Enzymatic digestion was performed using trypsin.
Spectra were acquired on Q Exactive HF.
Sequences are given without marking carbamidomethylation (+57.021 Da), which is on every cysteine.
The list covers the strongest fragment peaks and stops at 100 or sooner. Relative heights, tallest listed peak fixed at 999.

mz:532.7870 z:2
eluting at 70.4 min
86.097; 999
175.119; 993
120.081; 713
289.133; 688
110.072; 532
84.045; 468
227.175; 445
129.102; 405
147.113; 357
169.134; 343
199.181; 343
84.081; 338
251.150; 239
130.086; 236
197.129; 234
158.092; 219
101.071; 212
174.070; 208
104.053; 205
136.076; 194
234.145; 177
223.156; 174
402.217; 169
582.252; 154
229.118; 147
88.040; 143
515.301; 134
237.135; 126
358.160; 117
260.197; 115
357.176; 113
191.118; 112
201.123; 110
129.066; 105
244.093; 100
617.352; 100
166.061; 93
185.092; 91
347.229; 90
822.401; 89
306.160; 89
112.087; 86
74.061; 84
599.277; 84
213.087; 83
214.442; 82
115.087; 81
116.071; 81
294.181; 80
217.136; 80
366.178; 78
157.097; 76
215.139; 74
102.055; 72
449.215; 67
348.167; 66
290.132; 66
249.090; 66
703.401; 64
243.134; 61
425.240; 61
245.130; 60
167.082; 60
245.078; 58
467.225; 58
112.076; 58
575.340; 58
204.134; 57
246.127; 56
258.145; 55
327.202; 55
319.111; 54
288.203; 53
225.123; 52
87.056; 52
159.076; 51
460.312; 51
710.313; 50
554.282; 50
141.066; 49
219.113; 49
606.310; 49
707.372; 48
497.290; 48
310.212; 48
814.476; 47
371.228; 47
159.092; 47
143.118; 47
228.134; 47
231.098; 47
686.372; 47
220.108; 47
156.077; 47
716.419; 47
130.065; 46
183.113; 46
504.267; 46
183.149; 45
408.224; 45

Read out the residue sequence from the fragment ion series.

For the precursor at m/z 532.7870 in charge state 2+, the neutral mass is 1063.559 Da.

The y ladder begins at 19.018 (water plus a proton) and is read from the C-terminus:
y1 147.113: +128.095 = K
y2 234.145: +87.032 = S
y3 347.229: +113.084 = L/I
y4 460.312: +113.083 = L/I
y5 575.340: +115.028 = D
y6 703.401: +128.061 = Q
Subtract the last y ion from the whole peptide (MH+): 361.17 = a gap, not read here

These singly charged ions give only part of the sequence: <gap 361.17>QDLLSK. Leu and Ile weigh the same, so both are written L.

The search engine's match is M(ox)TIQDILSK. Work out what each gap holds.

361.17 = M(ox)TI (calculated 361.167)
Its calculated mass is 1063.558 Da, and the precursor gives 1063.559.

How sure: confident
Fragment annotation: 147.113 y1, 234.145 y2, 347.229 y3, 460.312 y4, 575.340 y5, 703.401 y6, 249.090 b2, 129.102 y1-H2O, 130.086 y1-NH3, 686.372 y6-NH3, 185.092 b2-CH4SO, 74.061 imm. T, 84.045 imm. Q-NH3, 84.081 imm. K-NH3, 86.097 imm. L/I, 88.040 imm. D, 101.071 imm. Q, 104.053 imm. M